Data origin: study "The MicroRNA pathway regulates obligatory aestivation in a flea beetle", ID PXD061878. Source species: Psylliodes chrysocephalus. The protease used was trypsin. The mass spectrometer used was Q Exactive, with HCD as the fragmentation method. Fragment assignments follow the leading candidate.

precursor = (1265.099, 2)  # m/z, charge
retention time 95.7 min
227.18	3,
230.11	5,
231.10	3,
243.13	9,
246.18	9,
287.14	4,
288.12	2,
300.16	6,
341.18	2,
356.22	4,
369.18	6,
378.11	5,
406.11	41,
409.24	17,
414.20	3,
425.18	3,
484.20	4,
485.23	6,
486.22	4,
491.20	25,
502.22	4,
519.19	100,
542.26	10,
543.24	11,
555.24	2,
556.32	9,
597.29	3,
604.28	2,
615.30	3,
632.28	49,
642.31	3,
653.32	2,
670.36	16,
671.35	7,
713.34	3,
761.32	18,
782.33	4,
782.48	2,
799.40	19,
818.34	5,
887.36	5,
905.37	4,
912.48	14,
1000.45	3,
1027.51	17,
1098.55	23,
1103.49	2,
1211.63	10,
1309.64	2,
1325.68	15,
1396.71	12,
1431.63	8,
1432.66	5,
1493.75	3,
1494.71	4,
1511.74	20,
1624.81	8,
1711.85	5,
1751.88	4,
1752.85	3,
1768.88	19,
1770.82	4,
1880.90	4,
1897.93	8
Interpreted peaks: y2 +VK 246.18, y3 +Y 409.24, y4 +F 556.32, y5 +N 670.36, y6 +E 799.40, y7 +I 912.48, y8 +D 1027.51, y9 +A 1098.55, y10 +L 1211.63, y11 +N 1325.68, y12 +A 1396.71, y13 +D 1511.74, y14 +L 1624.81, y15 +S 1711.85, y16 +G 1768.88, y17 +E 1897.93, b3 +C(pyrocam)DF 406.11, b4 +L 519.19, b5 +L 632.28, b6 +E 761.32, b7 +G 818.34, b8 +S 905.37, y5-NH3 653.32, y13-NH3 1494.71, y17-NH3 1880.90, b8-H2O 887.36, b9-H2O 1000.45, a3 378.11, a4 491.20, a5 604.28, int(LL) 227.18, int(LE) 243.13, int(LEG) 300.16, int(LLE) 356.22, int(LDAN) 414.20, int(NFY) 425.18
Proposed peptide: C(pyrocam)DFLLEGSLDANLADIENFYVK
P(correct): 0.70
Next best: something unlisted - 0.30
Measured neutral mass: 2528.183 Da